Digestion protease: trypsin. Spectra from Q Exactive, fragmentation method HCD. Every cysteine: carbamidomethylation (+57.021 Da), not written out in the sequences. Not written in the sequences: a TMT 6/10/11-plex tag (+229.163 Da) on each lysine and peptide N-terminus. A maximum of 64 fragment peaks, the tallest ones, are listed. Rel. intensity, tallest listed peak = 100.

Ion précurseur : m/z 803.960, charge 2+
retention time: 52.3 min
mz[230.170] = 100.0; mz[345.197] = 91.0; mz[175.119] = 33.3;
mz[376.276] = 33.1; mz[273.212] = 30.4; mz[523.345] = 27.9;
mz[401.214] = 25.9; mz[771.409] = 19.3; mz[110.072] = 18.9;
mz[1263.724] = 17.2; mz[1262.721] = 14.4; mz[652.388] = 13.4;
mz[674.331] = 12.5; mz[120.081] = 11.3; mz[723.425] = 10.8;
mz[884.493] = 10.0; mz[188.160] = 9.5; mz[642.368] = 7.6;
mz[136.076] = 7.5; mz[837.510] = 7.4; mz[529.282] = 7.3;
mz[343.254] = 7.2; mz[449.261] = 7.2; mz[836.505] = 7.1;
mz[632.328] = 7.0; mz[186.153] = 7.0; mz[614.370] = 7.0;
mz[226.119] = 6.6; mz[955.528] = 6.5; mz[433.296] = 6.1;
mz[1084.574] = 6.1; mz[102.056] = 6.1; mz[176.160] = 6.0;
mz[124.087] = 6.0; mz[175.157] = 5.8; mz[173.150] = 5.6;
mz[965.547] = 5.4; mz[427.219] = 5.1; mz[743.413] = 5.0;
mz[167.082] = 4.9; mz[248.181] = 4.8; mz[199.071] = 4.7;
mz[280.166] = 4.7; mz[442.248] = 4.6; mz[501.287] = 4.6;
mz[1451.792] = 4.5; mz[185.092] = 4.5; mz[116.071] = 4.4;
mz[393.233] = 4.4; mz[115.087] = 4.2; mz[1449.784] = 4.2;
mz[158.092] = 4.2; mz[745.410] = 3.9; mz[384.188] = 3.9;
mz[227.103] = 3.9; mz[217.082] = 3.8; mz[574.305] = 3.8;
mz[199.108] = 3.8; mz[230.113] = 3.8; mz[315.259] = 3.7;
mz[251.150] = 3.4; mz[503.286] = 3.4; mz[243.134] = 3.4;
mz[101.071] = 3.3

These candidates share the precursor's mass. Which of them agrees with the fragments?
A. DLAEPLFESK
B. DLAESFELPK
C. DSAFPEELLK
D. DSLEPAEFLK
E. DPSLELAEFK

Final answer: E, DPSLELAEFK. The counts of b and y ions that match are 3 for A, 3 for B, 3 for C, 5 for D and 15 for E.

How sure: very high, 99%
Fragment matches: whole tag (230.17), b1 (345.20), y1 (376.28), y2 (523.35), b5 (771.41), y9 isotope (1263.72), y9 (1262.72), y3 (652.39), imm F (120.08), y4 (723.43), b6 (884.49), b4 (642.37), y5 isotope (837.51), b3 (529.28), y5 (836.51), a4 (614.37), b7 (955.53), b8 (1084.57), imm E (102.06), y6 (965.55), internal-PSLE (427.22), a5 (743.41), b2 (442.25), a3 (501.29)